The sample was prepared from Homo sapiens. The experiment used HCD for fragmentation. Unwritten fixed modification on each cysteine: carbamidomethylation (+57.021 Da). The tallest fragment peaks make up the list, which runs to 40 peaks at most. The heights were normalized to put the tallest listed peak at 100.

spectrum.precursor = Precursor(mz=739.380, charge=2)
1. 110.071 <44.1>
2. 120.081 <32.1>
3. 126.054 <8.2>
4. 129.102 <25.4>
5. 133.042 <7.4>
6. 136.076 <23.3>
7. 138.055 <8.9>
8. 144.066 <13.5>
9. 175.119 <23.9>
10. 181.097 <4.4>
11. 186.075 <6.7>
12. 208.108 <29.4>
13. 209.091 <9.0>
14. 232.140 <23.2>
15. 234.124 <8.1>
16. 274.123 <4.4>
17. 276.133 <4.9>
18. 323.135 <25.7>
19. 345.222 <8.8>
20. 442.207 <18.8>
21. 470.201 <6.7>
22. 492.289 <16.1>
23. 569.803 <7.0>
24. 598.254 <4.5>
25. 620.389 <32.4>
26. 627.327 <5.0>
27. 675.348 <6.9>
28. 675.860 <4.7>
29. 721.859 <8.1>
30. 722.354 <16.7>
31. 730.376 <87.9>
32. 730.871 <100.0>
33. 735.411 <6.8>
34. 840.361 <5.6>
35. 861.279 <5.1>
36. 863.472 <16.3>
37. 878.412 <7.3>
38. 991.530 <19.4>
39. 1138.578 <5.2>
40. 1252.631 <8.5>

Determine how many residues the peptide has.
The peptide is 12 residues long.

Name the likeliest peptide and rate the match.
1. QPNFQQDKFLGR - 99%

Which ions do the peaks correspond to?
{"immonium F": 120.08, "y1": 175.12, "b2-H2O": 208.11, "b2-NH3": 209.09, "y2": 232.14, "int(FQ)": 276.13, "b3-NH3": 323.14, "y3": 345.22, "b4-NH3": 470.20, "y4": 492.29, "y9++": 569.80, "b5-NH3": 598.25, "y5": 620.39, "y11++": 675.35, "precursor-H2O++": 730.38, "precursor-NH3++": 730.87, "y6": 735.41, "b7-H2O": 840.36, "y7": 863.47, "y8": 991.53, "y10": 1252.63}

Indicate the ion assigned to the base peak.
Assignment for m/z 730.871: precursor-NH3++, i.e. the whole peptide after loss of ammonia.